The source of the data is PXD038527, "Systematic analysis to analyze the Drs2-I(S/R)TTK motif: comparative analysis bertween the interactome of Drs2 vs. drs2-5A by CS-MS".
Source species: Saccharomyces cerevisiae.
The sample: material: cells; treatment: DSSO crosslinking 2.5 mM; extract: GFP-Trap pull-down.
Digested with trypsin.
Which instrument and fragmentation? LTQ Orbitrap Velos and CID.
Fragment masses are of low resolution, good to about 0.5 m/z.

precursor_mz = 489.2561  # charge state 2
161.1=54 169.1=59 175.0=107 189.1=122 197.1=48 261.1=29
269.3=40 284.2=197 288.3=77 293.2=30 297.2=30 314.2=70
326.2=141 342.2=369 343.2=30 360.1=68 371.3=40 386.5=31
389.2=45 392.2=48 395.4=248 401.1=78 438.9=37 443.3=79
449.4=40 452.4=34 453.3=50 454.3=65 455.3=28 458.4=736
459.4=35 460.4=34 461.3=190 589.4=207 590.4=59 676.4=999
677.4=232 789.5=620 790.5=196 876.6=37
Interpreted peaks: 175.0 y1, 288.3 y2, 589.4 y4, 676.4 y5, 789.5 y6, 395.4 y6++, 876.6 y7, 438.9 y7++, 189.1 b2, 389.2 b4, 284.2 b3-H2O, 371.3 b4-H2O, 161.1 a2, 590.4 y4 iso1, 677.4 y5 iso1, 790.5 y6 iso1
Match: TSISDWIR
Confidence in the match: 0.99
Could also be: nothing close
Backbone bonds with an ion: 6 of 7 | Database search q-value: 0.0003 | Species: Saccharomyces cerevisiae | Neutral mass: 976.498 Da | Stretches of unproven order: D5-W6